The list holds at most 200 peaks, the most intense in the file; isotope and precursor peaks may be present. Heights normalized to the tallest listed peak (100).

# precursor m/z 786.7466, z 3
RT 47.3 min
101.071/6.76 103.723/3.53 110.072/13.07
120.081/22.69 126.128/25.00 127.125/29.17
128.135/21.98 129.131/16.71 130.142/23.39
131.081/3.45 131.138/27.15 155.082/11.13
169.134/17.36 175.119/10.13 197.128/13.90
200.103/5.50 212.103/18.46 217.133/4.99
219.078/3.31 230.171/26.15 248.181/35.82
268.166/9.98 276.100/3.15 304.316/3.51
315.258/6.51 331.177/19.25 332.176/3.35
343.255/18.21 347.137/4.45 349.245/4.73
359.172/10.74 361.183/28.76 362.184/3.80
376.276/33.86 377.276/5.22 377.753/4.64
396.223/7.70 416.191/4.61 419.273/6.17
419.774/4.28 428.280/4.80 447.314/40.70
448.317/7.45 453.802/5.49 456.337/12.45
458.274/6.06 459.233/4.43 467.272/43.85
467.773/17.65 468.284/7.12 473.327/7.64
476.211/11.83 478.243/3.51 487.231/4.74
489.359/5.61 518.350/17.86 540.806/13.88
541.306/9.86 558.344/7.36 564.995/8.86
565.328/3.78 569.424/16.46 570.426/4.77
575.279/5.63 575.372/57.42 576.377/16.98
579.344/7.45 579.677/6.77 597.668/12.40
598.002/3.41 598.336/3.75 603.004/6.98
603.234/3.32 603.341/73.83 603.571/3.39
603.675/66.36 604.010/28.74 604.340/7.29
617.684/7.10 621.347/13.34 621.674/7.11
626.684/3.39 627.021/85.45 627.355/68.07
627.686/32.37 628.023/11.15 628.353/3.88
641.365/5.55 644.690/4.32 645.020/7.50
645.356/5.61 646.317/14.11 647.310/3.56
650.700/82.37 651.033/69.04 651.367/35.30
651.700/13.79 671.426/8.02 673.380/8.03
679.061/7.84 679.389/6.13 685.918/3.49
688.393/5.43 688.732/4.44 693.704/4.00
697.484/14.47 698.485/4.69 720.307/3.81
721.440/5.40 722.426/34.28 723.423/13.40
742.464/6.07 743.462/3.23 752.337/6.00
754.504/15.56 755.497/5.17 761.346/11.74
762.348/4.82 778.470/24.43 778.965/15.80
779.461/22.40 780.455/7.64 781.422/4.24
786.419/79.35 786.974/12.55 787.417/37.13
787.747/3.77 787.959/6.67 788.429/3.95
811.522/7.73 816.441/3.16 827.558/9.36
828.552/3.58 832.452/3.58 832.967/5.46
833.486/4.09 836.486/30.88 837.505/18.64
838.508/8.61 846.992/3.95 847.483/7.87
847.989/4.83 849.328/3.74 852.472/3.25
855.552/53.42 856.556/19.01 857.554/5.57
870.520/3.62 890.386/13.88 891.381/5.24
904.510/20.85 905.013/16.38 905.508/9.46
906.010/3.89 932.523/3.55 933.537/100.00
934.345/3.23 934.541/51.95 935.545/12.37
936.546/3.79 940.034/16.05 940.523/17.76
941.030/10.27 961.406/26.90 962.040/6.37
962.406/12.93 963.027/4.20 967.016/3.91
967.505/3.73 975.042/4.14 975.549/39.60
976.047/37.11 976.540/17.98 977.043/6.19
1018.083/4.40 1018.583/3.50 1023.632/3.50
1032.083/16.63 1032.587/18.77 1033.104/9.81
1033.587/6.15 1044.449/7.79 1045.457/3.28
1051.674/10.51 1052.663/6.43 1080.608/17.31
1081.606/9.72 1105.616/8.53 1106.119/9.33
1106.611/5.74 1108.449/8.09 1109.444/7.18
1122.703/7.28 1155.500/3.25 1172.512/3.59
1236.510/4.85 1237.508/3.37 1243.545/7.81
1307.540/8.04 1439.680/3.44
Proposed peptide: (+229.16)-ILLQGTPVAQM(+15.99)AEDAVDGER (0.99)
PTMs: a TMT 6/10/11-plex tag on the N-terminus and oxidation on M11; Chemical formula: C97[13C]4H169N26[15N]O35S; Calculated mass: 2357.2100 Da; Mass error: +3.4 ppm; Intensity explained: 19%; Species: Rattus norvegicus; Observed mass: 2357.218 Da; Order taken from the database: P7-V8, M11-A12, G18-E19
Assignments: y1 at 175.12 | y3 at 361.18 | y4 at 476.21 | y5 at 575.28 | y6 at 646.32 | y7 at 761.35 | y8 at 890.39 | y10 at 1108.45 | y11 at 1236.51 | y14^2+ at 752.34 | b1 at 343.26 | b2 at 456.34 | b3 at 569.42 | b4 at 697.48 | b5 at 754.50 | b6 at 855.55 | b8 at 1051.67 | b9 at 1122.70 | y11-CH4SO at 1172.51 | y14-CH4SO at 1439.68 | a1 at 315.26 | a6 at 827.56 | immonium Q at 101.07 | whole tag at 230.17 | reporter at 126.13 | reporter at 127.13 | reporter at 128.14 | reporter at 129.13 | reporter at 130.14 | reporter at 131.14 | y3 isotope at 362.18 | b3 isotope at 570.43 | b4 isotope at 698.49 | y7 isotope at 762.35 | b6 isotope at 856.56 | b6 2nd isotope at 857.55 | y8 isotope at 891.38 | y10 isotope at 1109.44 | y11 isotope at 1237.51

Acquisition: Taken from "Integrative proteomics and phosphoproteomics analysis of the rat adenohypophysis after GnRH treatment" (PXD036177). Species: Rattus norvegicus. Sample conditions: material: adenohypophysis; multiplexed conditions: negative control and GnRH (gonadorelin) treated. The proteins underwent trypsin digestion. The instrument was Q Exactive HF, and the fragmentation method was HCD.